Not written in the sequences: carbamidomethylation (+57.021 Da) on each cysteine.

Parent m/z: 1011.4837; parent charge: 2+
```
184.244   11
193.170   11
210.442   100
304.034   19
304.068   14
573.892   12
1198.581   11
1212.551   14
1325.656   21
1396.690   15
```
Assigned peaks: y10 = 1212.55; y11 = 1325.66; y12 = 1396.69
Best hit: SFIDYAIDYSYNNAPLR - 60%
Precursor neutral mass: 2020.953 Da

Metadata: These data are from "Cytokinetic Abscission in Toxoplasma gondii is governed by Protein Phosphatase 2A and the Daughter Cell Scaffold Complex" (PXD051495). Sample source (organism): Toxoplasma gondii. The protease used was trypsin. Recorded on Q Exactive HF.